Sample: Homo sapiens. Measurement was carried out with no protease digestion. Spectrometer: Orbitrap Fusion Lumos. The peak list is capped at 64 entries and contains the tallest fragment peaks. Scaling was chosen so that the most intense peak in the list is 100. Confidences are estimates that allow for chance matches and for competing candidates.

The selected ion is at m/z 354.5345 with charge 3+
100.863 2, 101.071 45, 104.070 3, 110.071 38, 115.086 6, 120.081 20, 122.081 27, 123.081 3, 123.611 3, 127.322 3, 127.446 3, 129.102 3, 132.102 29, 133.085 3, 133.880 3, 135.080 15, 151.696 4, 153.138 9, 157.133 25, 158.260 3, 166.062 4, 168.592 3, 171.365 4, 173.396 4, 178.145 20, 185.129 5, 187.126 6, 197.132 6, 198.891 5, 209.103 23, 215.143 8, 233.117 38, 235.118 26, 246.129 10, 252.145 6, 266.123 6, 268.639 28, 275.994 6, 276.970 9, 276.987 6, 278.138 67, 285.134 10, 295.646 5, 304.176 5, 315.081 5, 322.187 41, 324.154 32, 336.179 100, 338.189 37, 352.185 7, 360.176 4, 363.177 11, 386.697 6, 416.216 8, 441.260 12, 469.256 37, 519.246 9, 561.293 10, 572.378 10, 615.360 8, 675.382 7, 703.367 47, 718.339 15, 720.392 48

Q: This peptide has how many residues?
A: 9 amino acid residues.

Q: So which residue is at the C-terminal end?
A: Residue: leucine or isoleucine (L/I).

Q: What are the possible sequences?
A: LAHFPHQVL
Conf.: confident, 99%

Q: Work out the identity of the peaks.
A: 703.367 b6, 101.071 imm(Q), 322.187 b3, 110.071 imm(H), 469.256 b4, 132.102 y1, 157.133 a2, 120.081 imm(F), 441.260 a4, 363.177 internal PHQ, 519.246 internal HFPH, 416.216 b7^2+, 352.185 b6^2+, 185.129 b2, 304.176 b3-H2O